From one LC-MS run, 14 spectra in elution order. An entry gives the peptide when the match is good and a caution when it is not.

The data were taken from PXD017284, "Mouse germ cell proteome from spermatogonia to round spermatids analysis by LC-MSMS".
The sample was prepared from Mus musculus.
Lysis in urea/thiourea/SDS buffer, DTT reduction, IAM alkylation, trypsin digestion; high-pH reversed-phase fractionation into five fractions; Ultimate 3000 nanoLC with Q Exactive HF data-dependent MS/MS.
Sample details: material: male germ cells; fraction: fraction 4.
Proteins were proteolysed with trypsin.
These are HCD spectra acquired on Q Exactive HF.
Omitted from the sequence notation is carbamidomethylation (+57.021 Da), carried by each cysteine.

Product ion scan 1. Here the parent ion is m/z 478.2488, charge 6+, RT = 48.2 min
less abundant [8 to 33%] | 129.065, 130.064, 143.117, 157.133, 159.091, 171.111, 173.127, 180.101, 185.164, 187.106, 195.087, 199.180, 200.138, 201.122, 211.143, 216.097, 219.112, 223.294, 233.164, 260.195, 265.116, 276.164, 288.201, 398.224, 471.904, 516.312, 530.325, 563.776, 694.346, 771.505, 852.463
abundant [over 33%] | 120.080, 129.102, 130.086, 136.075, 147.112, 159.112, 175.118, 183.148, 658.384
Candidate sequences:
1. SQQTYHSQHGKPLLLEYGHQELLR picked at isotope +2 | 0.90
Calculated monoisotopic mass: 2861.4573 Da; Bonds covered: 7 of 23; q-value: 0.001; Organism: Mus musculus; Order not shown by the fragments: S1-Q2, Q3-Y17, E21-L22
Annotation:
175.12 → y1
288.20 → y2
530.33 → y4
658.38 → y5
398.22 → y6²⁺
852.46 → y7
216.10 → b2
136.08 → immonium Y

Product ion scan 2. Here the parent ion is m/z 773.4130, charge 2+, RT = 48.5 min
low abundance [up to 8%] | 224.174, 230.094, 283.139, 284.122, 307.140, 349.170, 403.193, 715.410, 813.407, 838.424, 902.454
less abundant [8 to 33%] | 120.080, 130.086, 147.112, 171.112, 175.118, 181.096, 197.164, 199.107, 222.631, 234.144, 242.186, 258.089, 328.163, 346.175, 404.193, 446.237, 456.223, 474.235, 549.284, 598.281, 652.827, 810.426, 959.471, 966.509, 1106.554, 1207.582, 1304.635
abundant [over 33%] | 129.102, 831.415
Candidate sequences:
1. KLPTFGAPGQSLDSK | 0.99
Calculated monoisotopic mass: 1544.8199 Da; Bonds covered: 10 of 14; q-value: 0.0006; Organism: Mus musculus; Order not shown by the fragments: K1-L2, P8-Q10, S11-L12
Annotation:
147.11 → y1
234.14 → y2
349.17 → y3
549.28 → y5
831.42 → y8
902.45 → y9
959.47 → y10
1106.55 → y11
1207.58 → y12
1304.64 → y13
652.83 → y13²⁺
242.19 → b2
715.41 → b7
129.10 → y1-H2O
130.09 → y1-NH3
813.41 → y8-H2O
224.17 → b2-H2O
171.11 → int PT-CO
181.10 → int PT-H2O
199.11 → int PT
283.14 → int PGQ
328.16 → int PTF-H2O
346.18 → int PTF
403.19 → int PTFG
474.24 → int PTFGA
598.28 → int PGQSLD
120.08 → immonium F

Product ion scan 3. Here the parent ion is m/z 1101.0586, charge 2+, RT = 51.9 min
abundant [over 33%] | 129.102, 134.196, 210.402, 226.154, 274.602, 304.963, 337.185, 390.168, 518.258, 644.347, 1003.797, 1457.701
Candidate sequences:
1. KPEYPKPDTQQMIPFQPR picked at isotope +1 | 0.60
Annotation:
644.35 → y5
1457.70 → y12
226.15 → b2
518.26 → b4
337.19 → b3-H2O
390.17 → int PEY

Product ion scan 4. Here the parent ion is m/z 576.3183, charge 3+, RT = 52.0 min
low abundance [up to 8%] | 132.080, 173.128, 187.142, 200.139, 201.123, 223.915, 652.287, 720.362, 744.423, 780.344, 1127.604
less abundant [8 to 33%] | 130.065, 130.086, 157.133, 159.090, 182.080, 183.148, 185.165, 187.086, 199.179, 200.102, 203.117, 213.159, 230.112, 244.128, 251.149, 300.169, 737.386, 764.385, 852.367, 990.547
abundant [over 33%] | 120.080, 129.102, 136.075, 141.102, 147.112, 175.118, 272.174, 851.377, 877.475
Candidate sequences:
1. KTQLEHILLRPDTY | 0.90
Calculated monoisotopic mass: 1725.9414 Da; Bonds covered: 5 of 13; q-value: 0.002; Order not shown by the fragments: K1-E5, L9-T13
Annotation:
182.08 → y1
764.39 → y6
877.48 → y7
990.55 → y8
1127.60 → y9
737.39 → b6
720.36 → b6-NH3
136.08 → immonium Y

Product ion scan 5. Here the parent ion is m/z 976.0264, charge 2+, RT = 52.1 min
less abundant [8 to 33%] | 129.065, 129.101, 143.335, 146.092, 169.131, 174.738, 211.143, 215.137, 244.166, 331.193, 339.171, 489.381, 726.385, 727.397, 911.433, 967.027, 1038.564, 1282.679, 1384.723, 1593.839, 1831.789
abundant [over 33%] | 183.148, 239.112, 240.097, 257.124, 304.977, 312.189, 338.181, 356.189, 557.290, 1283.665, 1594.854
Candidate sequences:
1. QQVPITPVSQWKPESPK picked at isotope +2 | 0.85
2. QQVPITPVSQ(+0.98)WKPESPK picked at isotope +1 | 0.05
The extra dalton could be deamidation or an isotope peak.
Calculated monoisotopic mass: 1948.0418 Da; Bonds covered: 6 of 16; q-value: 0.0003; Organism: Mus musculus; Order not shown by the fragments: P4-T6, P7-K12, P13-E14, P16-K17
Annotation (top candidate):
244.17 → y2
331.19 → y3
557.29 → y5
1282.68 → y11
1593.84 → y14
257.12 → b2
356.19 → b3
129.10 → y1-H2O
239.11 → b2-H2O
240.10 → b2-NH3
338.18 → b3-H2O
339.17 → b3-NH3
183.15 → int PI-CO
211.14 → int PI
215.14 → int IT
312.19 → int PIT
726.39 → int PVSQWK
1594.85 → y14 isotope

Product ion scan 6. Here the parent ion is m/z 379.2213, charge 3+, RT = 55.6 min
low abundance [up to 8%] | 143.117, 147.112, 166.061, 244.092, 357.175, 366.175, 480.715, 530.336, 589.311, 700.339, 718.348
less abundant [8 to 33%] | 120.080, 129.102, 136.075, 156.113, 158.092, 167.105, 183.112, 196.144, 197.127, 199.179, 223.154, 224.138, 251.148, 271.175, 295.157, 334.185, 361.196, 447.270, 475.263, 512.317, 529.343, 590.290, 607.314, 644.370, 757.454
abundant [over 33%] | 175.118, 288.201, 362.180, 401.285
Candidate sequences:
1. QLHLN(+0.98)QLIR | 0.99
Calculated monoisotopic mass: 1134.6509 Da; Bonds covered: 6 of 8; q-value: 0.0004; Organism: Mus musculus; Order not shown by the fragments: Q1-H3
Annotation:
175.12 → y1
288.20 → y2
401.29 → y3
529.34 → y4
644.37 → y5
757.45 → y6
607.31 → b5
158.09 → y1-NH3
271.18 → y2-NH3
512.32 → y4-NH3
224.14 → b2-H2O
361.20 → b3-H2O
362.18 → b3-NH3
475.26 → b4-NH3
589.31 → b5-H2O
590.29 → b5-NH3
295.16 → b5-H2O²⁺
718.35 → b6-NH3
223.15 → int LH-CO
244.09 → int N(+0.98)Q
251.15 → int LH
357.18 → int LN(+0.98)Q
366.18 → int HLN(+0.98)

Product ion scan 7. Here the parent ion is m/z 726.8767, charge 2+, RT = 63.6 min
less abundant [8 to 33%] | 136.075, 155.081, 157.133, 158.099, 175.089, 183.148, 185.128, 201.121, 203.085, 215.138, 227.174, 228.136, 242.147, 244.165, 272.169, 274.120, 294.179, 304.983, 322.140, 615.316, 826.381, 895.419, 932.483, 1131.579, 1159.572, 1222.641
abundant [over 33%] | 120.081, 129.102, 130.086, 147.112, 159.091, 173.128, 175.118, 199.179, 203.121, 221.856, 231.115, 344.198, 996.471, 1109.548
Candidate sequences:
1. MVIITGPPEAQFK and a sodium ion in place of a proton (+21.982 Da), position not fixed by the fragments | 0.90
Annotation:
147.11 → y1
294.18 → y2
895.42 → y8
996.47 → y9
1109.55 → y10
1222.64 → y11
231.12 → b2
344.20 → b3
1159.57 → b11
129.10 → y1-H2O
130.09 → y1-NH3
203.12 → a2
1131.58 → a11
155.08 → int GP
199.18 → int II-CO
215.14 → int IT
227.17 → int II
120.08 → immonium F

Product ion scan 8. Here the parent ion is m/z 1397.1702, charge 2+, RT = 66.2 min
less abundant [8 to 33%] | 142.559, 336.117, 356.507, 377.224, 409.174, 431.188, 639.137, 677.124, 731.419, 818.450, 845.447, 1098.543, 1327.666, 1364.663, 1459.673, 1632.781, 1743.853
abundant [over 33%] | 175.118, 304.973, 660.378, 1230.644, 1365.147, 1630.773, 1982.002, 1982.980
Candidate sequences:
1. TM(+15.99)SIVSYNHLGNNDGQNLSAPLQFR picked at isotope +1 | 0.90
Calculated monoisotopic mass: 2791.3348 Da; Bonds covered: 8 of 24; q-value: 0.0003; Organism: Mus musculus; Order not shown by the fragments: T1-S3, I4-H9, G11-D14, G15-L18, P21-F24
Annotation:
175.12 → y1
660.38 → y5
731.42 → y6
818.45 → y7
1230.64 → y11
1630.77 → y15
1743.85 → y16
336.12 → b3
1327.67 → y12-H2O
431.19 → b4-H2O
1098.54 → b10-CH4SO
1364.66 → precursor-CH4SO²⁺

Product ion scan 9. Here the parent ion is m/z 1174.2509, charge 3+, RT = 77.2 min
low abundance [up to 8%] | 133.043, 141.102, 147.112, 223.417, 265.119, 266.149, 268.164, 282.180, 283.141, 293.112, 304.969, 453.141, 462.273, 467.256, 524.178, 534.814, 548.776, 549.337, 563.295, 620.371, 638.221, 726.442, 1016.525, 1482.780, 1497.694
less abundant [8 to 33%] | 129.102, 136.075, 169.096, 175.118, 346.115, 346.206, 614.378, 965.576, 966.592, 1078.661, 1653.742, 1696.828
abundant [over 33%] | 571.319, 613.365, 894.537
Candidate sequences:
1. YECANPVAWPHSQLPSSLSTSELAPALPAVAQK picked at isotope +1 | 0.90
Calculated monoisotopic mass: 3518.7504 Da; Bonds covered: 12 of 32; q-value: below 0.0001; Organism: Mus musculus; Order not shown by the fragments: Y1-E2, P6-L14, P15-E22, P25-A26, P28-V30, A31-Q32
Annotation:
147.11 → y1
346.21 → y3
613.37 → y6
726.44 → y7
894.54 → y9
965.58 → y10
1078.66 → y11
293.11 → b2
453.14 → b3
524.18 → b4
638.22 → b5
1653.74 → b14
129.10 → y1-H2O
265.12 → a2
141.10 → int AP-CO
169.10 → int AP
268.16 → int PVA
282.18 → int LAP
283.14 → int ANP
346.12 → int CAN
467.26 → int PAVAQ
549.34 → int PALPAV
563.30 → int PHSQL
133.04 → immonium C(cam)
136.08 → immonium Y

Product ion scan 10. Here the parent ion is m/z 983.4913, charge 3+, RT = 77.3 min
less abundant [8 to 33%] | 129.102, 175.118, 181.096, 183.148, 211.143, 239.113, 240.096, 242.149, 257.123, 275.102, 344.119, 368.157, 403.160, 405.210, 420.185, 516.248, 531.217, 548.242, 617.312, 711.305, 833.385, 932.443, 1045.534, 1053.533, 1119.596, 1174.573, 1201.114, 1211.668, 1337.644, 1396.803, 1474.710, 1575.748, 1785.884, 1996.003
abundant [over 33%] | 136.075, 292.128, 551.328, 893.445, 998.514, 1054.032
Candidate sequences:
1. YQQQYLQPLPLTHYELVTDTFGHR picked at isotope +1 | 0.98
Calculated monoisotopic mass: 2946.4664 Da; Bonds covered: 14 of 23; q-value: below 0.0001; Organism: Mus musculus; Order not shown by the fragments: Y1-Q2, L6-Q7, P8-L9, P10-L11, L16-V17, T18-D19, T20-H23
Annotation:
175.12 → y1
617.31 → y5
833.39 → y7
1045.53 → y9
1174.57 → y10
1337.64 → y11
1474.71 → y12
1575.75 → y13
1785.88 → y15
893.45 → y15²⁺
1996.00 → y17
998.51 → y17²⁺
292.13 → b2
420.19 → b3
548.24 → b4
711.31 → b5
1053.53 → y18-H2O²⁺
1054.03 → y18-NH3²⁺
275.10 → b2-NH3
403.16 → b3-NH3
531.22 → b4-NH3
183.15 → int PL-CO
211.14 → int PL
239.11 → int TH
242.15 → int LQ
257.12 → int QQ
405.21 → int QYL
136.08 → immonium Y

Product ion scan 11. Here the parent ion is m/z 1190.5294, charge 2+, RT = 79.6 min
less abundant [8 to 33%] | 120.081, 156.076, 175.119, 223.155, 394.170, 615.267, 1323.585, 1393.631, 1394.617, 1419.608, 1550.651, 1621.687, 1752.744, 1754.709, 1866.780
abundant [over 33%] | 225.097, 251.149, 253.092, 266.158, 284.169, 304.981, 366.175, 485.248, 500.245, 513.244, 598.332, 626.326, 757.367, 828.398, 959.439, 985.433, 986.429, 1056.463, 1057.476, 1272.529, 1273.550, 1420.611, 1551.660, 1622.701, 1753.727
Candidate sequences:
1. FIDHLMAMFSEAPSWDSEHK picked at isotope +2 | 0.99
Calculated monoisotopic mass: 2377.0507 Da; Bonds covered: 11 of 19; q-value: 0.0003; Organism: Mus musculus; Order not shown by the fragments: F1-H4, S10-E11, P13-W15, S17-E18, H19-K20
Annotation:
284.17 → y2
500.25 → y4
615.27 → y5
985.43 → y8
1056.46 → y9
1272.53 → y11
1419.61 → y12
1550.65 → y13
1621.69 → y14
1752.74 → y15
513.24 → b4
626.33 → b5
757.37 → b6
828.40 → b7
959.44 → b8
1393.63 → b12
266.16 → y2-H2O
485.25 → a4
598.33 → a5
223.16 → int HL-CO
225.10 → int DH-CO
251.15 → int HL
253.09 → int DH
366.18 → int IDH
120.08 → immonium F
986.43 → y8 isotope
1420.61 → y12 isotope
1551.66 → y13 isotope
1622.70 → y14 isotope

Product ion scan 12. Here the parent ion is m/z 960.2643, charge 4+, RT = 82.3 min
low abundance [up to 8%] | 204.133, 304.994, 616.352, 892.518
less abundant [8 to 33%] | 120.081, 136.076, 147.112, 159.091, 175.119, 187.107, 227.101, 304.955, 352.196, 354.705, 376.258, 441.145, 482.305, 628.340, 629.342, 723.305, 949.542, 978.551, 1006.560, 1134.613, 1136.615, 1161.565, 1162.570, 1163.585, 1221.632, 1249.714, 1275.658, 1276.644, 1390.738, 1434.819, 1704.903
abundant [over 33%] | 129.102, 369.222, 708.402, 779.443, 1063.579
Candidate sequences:
1. KPGILGDSPLGTLQAGAQPSNSLLGELSAGGGLAPELPPR picked at isotope +2 | 0.85
Calculated monoisotopic mass: 3835.0480 Da; Bonds covered: 14 of 39; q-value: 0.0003; Order not shown by the fragments: K1-L10, G11-T12, Q14-Q18, P19-S28, P35-E36
Annotation:
175.12 → y1
369.22 → y3
482.31 → y4
708.40 → y6
354.71 → y6²⁺
779.44 → y7
892.52 → y8
949.54 → y9
1006.56 → y10
1063.58 → y11
1134.61 → y12
978.55 → b10
1136.62 → b12
1249.71 → b13
1704.90 → b18
352.20 → y3-NH3
1221.63 → y26-NH3²⁺
616.35 → b13-H2O²⁺
227.10 → int PE

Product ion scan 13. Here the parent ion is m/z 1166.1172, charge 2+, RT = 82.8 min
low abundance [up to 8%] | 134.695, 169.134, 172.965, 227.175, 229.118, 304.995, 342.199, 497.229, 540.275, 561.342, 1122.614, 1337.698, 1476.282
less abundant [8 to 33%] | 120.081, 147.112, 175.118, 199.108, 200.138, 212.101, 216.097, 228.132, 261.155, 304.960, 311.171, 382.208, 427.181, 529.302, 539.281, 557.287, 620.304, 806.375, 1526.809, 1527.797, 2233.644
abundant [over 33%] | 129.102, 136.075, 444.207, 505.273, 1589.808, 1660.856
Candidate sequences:
1. NTLDLIAPSPADVQHWVQGLR picked at isotope +1 | 0.90
Calculated monoisotopic mass: 2329.2179 Da; Bonds covered: 7 of 20; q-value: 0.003; Organism: Mus musculus; Order not shown by the fragments: N1-T2, L3-D4, P8-D12, V13-L20
Annotation:
175.12 → y1
1122.61 → y9
1589.81 → y14
1660.86 → y15
216.10 → b2
444.21 → b4
557.29 → b5
311.17 → b3-H2O
427.18 → b4-NH3
539.28 → b5-H2O
200.14 → int VQ-CO
227.18 → int LI
228.13 → int VQ
229.12 → int LD
342.20 → int LDL

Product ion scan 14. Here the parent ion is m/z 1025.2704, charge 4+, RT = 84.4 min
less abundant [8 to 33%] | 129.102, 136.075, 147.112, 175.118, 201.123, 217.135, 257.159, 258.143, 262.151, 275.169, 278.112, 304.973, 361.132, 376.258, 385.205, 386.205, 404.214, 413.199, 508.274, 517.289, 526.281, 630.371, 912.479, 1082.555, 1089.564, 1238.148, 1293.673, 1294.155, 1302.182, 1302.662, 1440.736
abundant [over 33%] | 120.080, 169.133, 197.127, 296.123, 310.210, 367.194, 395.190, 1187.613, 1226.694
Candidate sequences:
1. ESPVLMSSADSIYLQTPLHMAIAYNHPDVVSVILEQK picked at isotope +2 | 0.90
Calculated monoisotopic mass: 4095.0697 Da; Bonds covered: 12 of 36; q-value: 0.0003; Organism: Mus musculus; Order not shown by the fragments: E1-V4, M6-L14, P17-L18, H19-H26, P27-V32
Annotation:
147.11 → y1
275.17 → y2
404.21 → y3
517.29 → y4
630.37 → y5
1226.69 → y11
1082.56 → y19²⁺
1187.61 → y21²⁺
1238.15 → y22²⁺
1302.18 → y23²⁺
413.20 → b4
526.28 → b5
129.10 → y1-H2O
257.16 → y2-H2O
258.14 → y2-NH3
386.21 → y3-H2O
1293.67 → y23-NH3²⁺
296.12 → b3-H2O
395.19 → b4-H2O
508.27 → b5-H2O
385.21 → a4
169.13 → int PV-CO
197.13 → int PV
201.12 → int SI
278.11 → int YN
310.21 → int PVL
361.13 → int SSAD
136.08 → immonium Y